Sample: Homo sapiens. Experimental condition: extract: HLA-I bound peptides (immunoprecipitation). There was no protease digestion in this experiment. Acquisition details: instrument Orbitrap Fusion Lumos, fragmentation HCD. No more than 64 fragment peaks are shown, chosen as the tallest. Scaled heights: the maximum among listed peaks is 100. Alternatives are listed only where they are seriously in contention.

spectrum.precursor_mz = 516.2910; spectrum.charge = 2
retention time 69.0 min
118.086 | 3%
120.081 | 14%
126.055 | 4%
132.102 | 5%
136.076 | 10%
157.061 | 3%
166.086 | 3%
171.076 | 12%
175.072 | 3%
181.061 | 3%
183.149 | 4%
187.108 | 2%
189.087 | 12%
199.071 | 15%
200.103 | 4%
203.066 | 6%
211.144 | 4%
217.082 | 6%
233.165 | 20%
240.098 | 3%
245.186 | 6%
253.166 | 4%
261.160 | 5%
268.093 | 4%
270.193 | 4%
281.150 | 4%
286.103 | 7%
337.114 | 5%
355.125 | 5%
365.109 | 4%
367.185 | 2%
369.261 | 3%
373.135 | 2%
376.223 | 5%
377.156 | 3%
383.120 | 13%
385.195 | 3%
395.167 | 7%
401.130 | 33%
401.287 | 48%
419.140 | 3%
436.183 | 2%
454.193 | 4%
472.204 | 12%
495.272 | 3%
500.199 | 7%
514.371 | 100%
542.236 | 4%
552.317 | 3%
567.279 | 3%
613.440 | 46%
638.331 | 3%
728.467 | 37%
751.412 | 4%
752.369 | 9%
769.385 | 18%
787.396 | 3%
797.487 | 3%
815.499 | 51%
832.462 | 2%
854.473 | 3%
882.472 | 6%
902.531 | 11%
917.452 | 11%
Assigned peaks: 132.102 is y1, 157.061 is internal SS-H2O, 175.072 is internal SS, 189.087 is a2, 199.071 is b2-H2O, 203.066 is internal SD, 217.082 is b2, 245.186 is y2, 270.193 is internal IR, 286.103 is b3-H2O, 369.261 is internal VIR, 385.195 is b7-H2O^2, 401.130 is b4-H2O, 401.287 is y3, 419.140 is b4, 500.199 is b5-H2O, 514.371 is y4, 613.440 is y5, 728.467 is y6, 769.385 is b7-H2O, 787.396 is b7, 797.487 is y7-H2O, 815.499 is y7, 882.472 is b8-H2O, 902.531 is y8
Sequences that fit:
* ESSDVIRLI - very strong
PTMs: none | Mass error: +1.5 ppm | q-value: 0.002 | Protein's organism: Homo sapiens | Observed mass: 1030.567 Da